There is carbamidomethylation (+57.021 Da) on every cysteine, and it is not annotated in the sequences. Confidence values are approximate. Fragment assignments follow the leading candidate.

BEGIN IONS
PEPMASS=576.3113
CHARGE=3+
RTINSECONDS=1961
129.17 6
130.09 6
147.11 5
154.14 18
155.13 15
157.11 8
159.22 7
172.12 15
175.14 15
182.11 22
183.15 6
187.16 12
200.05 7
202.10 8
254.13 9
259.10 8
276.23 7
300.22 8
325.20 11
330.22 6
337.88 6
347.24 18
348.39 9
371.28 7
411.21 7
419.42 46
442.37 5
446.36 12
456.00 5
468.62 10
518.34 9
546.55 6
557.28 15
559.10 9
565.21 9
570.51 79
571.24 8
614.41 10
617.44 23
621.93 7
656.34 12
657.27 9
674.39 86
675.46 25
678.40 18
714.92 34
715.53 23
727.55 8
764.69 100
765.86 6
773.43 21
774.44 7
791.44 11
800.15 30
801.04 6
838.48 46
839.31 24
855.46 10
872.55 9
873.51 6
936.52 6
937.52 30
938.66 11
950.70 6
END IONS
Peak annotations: 175.14 = y1, 276.23 = y2, 347.24 = y3, 446.36 = y4, 617.44 = y6, 674.39 = y7, 337.88 = y7^2, 773.43 = y8, 872.55 = y9, 621.93 = y12^2, 714.92 = y14^2, 764.69 = y15^2, 800.15 = y16^2, 200.05 = b2, 855.46 = b8, 157.11 = y1-H2O, 259.10 = y2-NH3, 330.22 = y3-NH3, 656.34 = y7-H2O, 182.11 = b2-H2O, 419.42 = b8-H2O^2, 936.52 = b9-H2O, 518.34 = b10-H2O^2, 172.12 = a2, 570.51 = prec-H2O^3, 675.46 = y7 isotope, 774.44 = y8 isotope, 873.51 = y9 isotope
Candidates, best first:
#1 QAVGERVDVVGGNVATR, 99%
Mods: none
Molecular formula: C71H123N25O25
Calculated mass: 1725.9122 Da
Precursor error: -0.1 ppm
Matched intensity: 61%
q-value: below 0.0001
Neutral mass: 1725.912 Da
Order taken from the database: G4-E5, R6-D8, G12-N13

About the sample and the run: Species of origin: Mycolicibacterium smegmatis. Sample conditions: material: whole cells; medium: Middlebrook 7H9; time: mid-exponential phase (OD600 0.8); genotype: wild type. Protein cleavage by trypsin. MS instrument: Orbitrap Fusion. Low-resolution MS/MS; allow 0.5 m/z on fragment masses.